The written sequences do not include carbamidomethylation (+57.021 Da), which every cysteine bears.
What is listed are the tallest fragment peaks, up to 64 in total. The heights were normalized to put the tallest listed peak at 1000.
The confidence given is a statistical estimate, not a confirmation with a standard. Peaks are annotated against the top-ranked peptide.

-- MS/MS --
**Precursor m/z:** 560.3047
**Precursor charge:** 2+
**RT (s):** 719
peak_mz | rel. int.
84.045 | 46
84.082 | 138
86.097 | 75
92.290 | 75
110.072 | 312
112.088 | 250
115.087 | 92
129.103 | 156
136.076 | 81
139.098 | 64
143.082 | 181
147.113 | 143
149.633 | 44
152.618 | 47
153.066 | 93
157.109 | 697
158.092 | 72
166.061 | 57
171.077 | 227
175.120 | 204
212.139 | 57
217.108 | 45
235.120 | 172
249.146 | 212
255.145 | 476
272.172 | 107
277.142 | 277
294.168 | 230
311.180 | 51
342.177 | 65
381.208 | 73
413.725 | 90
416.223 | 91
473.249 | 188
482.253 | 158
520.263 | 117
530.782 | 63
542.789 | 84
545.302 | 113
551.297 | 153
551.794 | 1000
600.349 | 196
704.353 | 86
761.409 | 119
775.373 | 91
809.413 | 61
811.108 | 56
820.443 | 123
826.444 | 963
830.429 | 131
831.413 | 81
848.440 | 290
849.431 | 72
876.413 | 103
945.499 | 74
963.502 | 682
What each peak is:
ion	m/z
y1 +R	175.120
y2 +P	272.172
y4 +GS	416.223
y6 +LA	600.349
y8 +PE	826.444
y8++	413.725
y9 +H	963.502
y9++	482.253
b2 +RH	294.168
b4 +PE	520.263
b7 +LAG	761.409
b7++	381.208
b8 +S	848.440
b9 +P	945.499
b9++	473.249
y1-H2O	157.109
y1-NH3	158.092
y2-NH3	255.145
y3-NH3	342.177
y8-NH3	809.413
b2-NH3	277.142
b8-H2O	830.429
b8-NH3	831.413
a8	820.443
precursor-H2O++	551.297
precursor-NH3++	551.794
internal-HP	235.120
E-H2O immonium	84.045
L/I immonium	86.097
H immonium	110.072
R-NH3 immonium	112.088
Rank 1: RHPELAGSPR (prob. 99%)
Modified residues: none
Theoretical neutral mass: 1118.5945 Da
Precursor mass error: +0.3 ppm
Intensity explained: 76%
Backbone bonds with an ion: 7 of 9
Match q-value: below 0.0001
Observed mass: 1118.595 Da
Order not fixed by the main ion series: P3-E4, L5-A6

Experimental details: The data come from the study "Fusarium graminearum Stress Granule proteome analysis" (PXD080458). The sample analysed here came from Fusarium graminearum. The sample: extract: stress granule-enriched fraction. The peptides result from digestion with trypsin. The instrument was Q Exactive.